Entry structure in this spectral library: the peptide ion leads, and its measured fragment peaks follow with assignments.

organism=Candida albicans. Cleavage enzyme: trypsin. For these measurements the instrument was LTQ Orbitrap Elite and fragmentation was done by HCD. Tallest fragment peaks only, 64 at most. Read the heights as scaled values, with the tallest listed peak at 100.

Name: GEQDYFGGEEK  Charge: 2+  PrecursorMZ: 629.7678
101.072 57 Q immonium
101.108 12 K immonium
102.056 29 E immonium
110.072 69
120.082 28 F immonium
129.067 11
129.103 100 y1-H2O
130.087 26 y1-NH3
131.119 13
133.061 15
136.076 45 Y immonium
141.066 32
141.103 20
147.114 42 y1
159.077 42 a2
159.093 12
169.098 20
173.129 16
175.120 60
186.124 21
187.073 45 b2
195.090 14
200.141 26
201.125 32
204.135 40
212.104 23
228.136 14
242.151 11
244.094 31 internal GGE
249.099 12
258.145 12 y2-H2O
266.126 18
272.179 31
276.156 16 y2
284.174 11
299.209 16
303.179 24
315.132 18 b3
317.220 26
431.209 26
432.221 25
472.255 17
479.736 92
519.244 35 y5
527.730 14 y9-H2O++
621.356 11
621.851 11
632.367 27
648.299 28 y6-H2O
666.313 33 y6
672.384 16
761.383 44
771.455 13
829.372 15 y7
860.454 31
861.418 40
929.523 28
944.392 15
958.463 33
961.498 37
1028.593 15
1029.495 11
1074.591 12
1131.609 37
Confidence: 99%

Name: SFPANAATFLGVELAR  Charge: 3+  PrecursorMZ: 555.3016
101.072 5
102.056 6 E immonium
103.055 5
120.082 100 F immonium
129.103 14 internal GV-CO
130.087 5
132.082 6
136.077 11
141.103 7 internal PA-CO
147.114 7
157.098 6 internal GV
158.093 5 y1-NH3
159.092 8
162.092 6
166.087 14
167.081 10
167.155 7
169.098 7 internal PA
173.130 15
175.120 17 y1
177.103 5
185.166 4
186.089 4 internal AN
187.109 11
195.150 5
199.182 6
201.124 6
207.114 44 a2
215.104 5
215.140 5
217.100 4 b2-H2O
221.130 4
223.145 3
227.177 4
233.167 5
235.109 7 b2
246.158 4 y2
280.167 4
283.142 13 internal PAN
294.182 4 y5++
338.173 16
354.178 9 internal PANA
359.243 8 y3
425.215 4 internal PANAA
488.285 15 y4
508.254 9
517.312 4
526.264 5 internal PANAAT
529.246 6
557.240 7
585.375 21
587.355 8 y5
644.377 54 y6
655.323 5
705.362 5
706.377 7
720.888 6
757.459 14 y7
758.472 4
771.458 7
805.452 4
886.484 4
904.530 5 y8
1012.583 4
Confidence: 99%

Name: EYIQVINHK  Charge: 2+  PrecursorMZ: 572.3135
101.072 10 Q immonium
102.056 6 a1
105.067 6
110.072 18 H immonium
120.082 100
129.103 34 y1-H2O
130.087 12 y1-NH3
132.077 12
136.076 30 Y immonium
143.119 11
147.114 24 y1
156.078 6
165.103 25
171.114 5
175.120 15
186.125 5
187.145 6
197.166 7
199.109 6
200.140 7
215.140 5
216.099 14
226.083 8
228.135 6
233.166 6
242.151 8
243.111 8
244.167 10
247.109 10
249.161 5
261.157 7
265.120 32 a2
272.173 9
275.104 5 b2-H2O
275.173 5
276.135 9
278.155 6
284.173 9 y2
293.114 14 b2
311.174 8
329.184 6
374.242 6
398.216 8 y3
456.233 6
458.226 6
461.276 7
487.752 6
511.302 8 y4
543.317 12
555.305 7
556.311 9
575.306 24
610.372 11 y5
622.289 6
624.346 6
715.402 9
721.411 10 y6-NH3
735.374 6
738.431 8 y6
748.397 8
851.518 6 y7
867.425 11
877.442 5
899.446 5
Confidence: 99%

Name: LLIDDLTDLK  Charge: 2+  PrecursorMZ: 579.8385
102.056 8
110.072 17
120.082 100
129.103 37 y1-H2O
130.066 23
130.087 19 y1-NH3
132.082 10
136.076 23
141.103 10
143.119 12
147.114 35 y1
155.119 17
157.062 10
159.078 24
159.092 94
166.087 43
171.114 9
173.130 20
174.088 19
175.120 31
183.114 22
183.150 16
184.073 8
185.166 15
187.072 9
199.182 83 a2
200.141 75
201.125 21
202.084 30
207.115 8
211.146 12
227.177 33 b2
228.136 22
229.119 8
242.152 9
243.112 9
244.094 10
244.167 9
251.151 9
253.119 26
260.198 18 y2
297.159 12
298.140 8
315.171 14
344.146 11
361.247 9
375.227 8 y3
384.190 9
476.276 8 y4
492.297 10
529.353 13
642.433 37
652.327 15
684.468 25
704.386 9 y6
734.378 15
755.517 19
785.523 10
819.414 25 y7
821.431 12
842.551 66
932.500 29 y8
934.515 21
955.634 16
Confidence: 99%

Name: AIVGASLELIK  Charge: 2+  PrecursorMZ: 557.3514
101.072 5
102.056 6 E immonium
110.072 16
120.082 33
129.103 21 y1-H2O
130.066 10
130.087 14 y1-NH3
132.082 16
133.044 5
136.077 29
147.114 24 y1
157.098 10 internal VG
157.135 100 a2
159.093 17
169.098 5
170.061 8
171.114 7
173.130 6 internal SL-CO
175.120 12
182.082 4
183.151 5
185.130 52 b2
185.165 7 internal IV-CO
197.130 6
197.166 4
199.182 10 internal LI-CO
201.124 8 internal SL
211.145 4
212.104 4
213.160 5 internal IV
215.140 10 internal LE-CO
217.171 5
227.176 4 internal LI
228.136 4 internal VGA
241.135 4
243.135 7 internal LE
244.167 9
245.166 7
258.164 5
260.198 12 y2
272.174 7
284.172 5
311.173 4
312.157 7 internal SLE-H2O
330.167 9 internal SLE
373.283 8 y3
440.214 5
443.253 4 internal SLEL
458.225 6
502.326 7 y4
553.307 4
571.312 9
633.365 4
645.272 5
670.380 4
694.813 12
702.446 7 y6
744.344 4
773.487 5 y7
803.474 6
830.506 34 y8
917.516 4
918.517 4
929.572 24 y9
Confidence: 99%